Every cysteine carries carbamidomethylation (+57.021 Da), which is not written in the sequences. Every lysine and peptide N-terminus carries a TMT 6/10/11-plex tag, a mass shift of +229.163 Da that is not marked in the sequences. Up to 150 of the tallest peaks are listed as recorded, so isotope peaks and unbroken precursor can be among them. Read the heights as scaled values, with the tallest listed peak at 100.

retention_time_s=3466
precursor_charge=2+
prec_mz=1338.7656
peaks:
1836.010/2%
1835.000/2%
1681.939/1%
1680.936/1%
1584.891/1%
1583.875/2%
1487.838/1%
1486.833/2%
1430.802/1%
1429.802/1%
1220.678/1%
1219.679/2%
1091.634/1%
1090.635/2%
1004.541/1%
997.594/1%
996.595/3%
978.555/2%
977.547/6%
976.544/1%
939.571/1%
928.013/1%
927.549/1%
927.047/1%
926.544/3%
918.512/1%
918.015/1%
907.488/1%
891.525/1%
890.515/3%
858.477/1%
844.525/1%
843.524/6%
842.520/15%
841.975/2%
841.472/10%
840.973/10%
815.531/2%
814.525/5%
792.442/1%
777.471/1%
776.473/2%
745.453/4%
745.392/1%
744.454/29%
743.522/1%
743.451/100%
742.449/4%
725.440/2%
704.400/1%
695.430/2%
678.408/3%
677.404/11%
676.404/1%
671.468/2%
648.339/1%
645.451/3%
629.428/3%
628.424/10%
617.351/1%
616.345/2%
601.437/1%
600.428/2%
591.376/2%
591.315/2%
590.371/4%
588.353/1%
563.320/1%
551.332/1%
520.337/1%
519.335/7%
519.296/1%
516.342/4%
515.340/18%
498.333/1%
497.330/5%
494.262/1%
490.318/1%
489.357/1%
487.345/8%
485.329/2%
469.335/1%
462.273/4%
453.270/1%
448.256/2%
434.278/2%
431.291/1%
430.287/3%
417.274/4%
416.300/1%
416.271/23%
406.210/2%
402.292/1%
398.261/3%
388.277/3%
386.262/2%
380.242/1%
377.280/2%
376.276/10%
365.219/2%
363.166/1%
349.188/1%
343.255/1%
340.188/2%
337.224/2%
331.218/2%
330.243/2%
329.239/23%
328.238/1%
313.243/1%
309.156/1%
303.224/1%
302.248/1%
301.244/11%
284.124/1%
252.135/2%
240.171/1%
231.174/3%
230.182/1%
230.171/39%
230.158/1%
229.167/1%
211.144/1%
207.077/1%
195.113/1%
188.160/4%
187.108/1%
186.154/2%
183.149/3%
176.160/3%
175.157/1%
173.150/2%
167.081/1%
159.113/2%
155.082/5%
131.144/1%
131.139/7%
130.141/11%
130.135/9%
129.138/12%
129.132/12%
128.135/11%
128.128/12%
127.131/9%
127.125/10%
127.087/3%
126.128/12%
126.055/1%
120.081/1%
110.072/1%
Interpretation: VSVLDVPGPPGPIEISNVSAE(+14.02)K [probable]
Modifications: methylation on E21
Molecular formula: C115[13C]8H204N26[15N]2O37
Mass error: +0.6 ppm
Share of listed intensity explained: 89%
Bonds covered: 20 of 21
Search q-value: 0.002
Precursor neutral mass: 2675.517 Da
Residues the ladder does not order: P12-I13
Fragment annotation: 126.128 [reporter ion] | 127.087 [PG-CO internal] | 127.125 [reporter ion] | 127.131 [reporter ion] | 128.128 [reporter ion] | 128.135 [reporter ion] | 129.132 [reporter ion] | 129.138 [reporter ion] | 130.135 [reporter ion] | 130.141 [reporter ion] | 131.139 [reporter ion] | 131.144 [reporter ion] | 155.082 [PG internal] | 159.113 [SV-CO internal] | 183.149 [PI-CO internal] | 187.108 [SV internal] | 195.113 [PP internal] | 211.144 [PI internal] | 230.171 [cleaved tag] | 231.174 [cleaved tag 13C] | 252.135 [PGP internal] | 301.244 [a1] | 302.248 [a1 13C] | 309.156 [GPPG internal] | 329.239 [b1] | 330.243 [b1 13C] | 340.188 [PIE internal] | 349.188 [PGPP internal] | 365.219 [PGPI internal] | 376.276 [y1] | 377.280 [y1 13C] | 388.277 [a2] | 398.261 [b2-H2O] | 406.210 [PGPPG internal] | 416.271 [b2] | 417.274 [b2 13C] | 453.270 [PIEI internal] | 462.273 [PPGPI internal] | 487.345 [a3] | 494.262 [PGPIE internal] | 497.330 [b3-H2O] | 498.333 [b3-H2O 13C] | 515.340 [b3] | 516.342 [b3 13C] | 519.335 [y2] | 520.337 [y2 13C] | 590.371 [y3] | 591.315 [PPGPIE internal] | 591.376 [y3 13C] | 600.428 [a4] | 601.437 [a4 13C] | 628.424 [b4] | 629.428 [b4 13C] | 677.404 [y4] | 678.408 [y4 13C] | 725.440 [b5-H2O] | 743.451 [b5] | 744.454 [b5 13C] | 745.453 [b5 13C2] | 776.473 [y5] | 777.471 [y5 13C] | 792.442 [y13++] | 814.525 [a6] | 815.531 [a6 13C] | 840.973 [y14++] | 841.472 [y14++ 13C] | 841.975 [y14++ 13C2] | 842.520 [b6] | 843.524 [b6 13C] | 844.525 [b6 13C2] | 890.515 [y6] | 891.525 [y6 13C] | 918.015 [y16++] | 918.512 [y16++ 13C] | 939.571 [b7] | 977.547 [y7] | 978.555 [y7 13C] | 996.595 [b8] | 997.594 [b8 13C] | 1090.635 [y8] | 1091.634 [y8 13C] | 1219.679 [y9] | 1220.678 [y9 13C] | 1429.802 [y11] | 1430.802 [y11 13C] | 1486.833 [y12] | 1487.838 [y12 13C] | 1583.875 [y13] | 1584.891 [y13 13C] | 1680.936 [y14] | 1681.939 [y14 13C] | 1835.000 [y16] | 1836.010 [y16 13C]

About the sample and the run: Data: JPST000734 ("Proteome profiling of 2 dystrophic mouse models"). Organism(s): Mus musculus. The sample: strain: C57BL/6 background; material: tibialis anterior muscle; health: mixed: healthy and Duchenne muscular dystrophy models; multiplexed genotypes: wild type, mdx, mdx52 (3 mice each); fraction: IEF fraction 40. Peptides were produced with trypsin as the protease. Fragmentation by HCD; spectra measured on Q Exactive.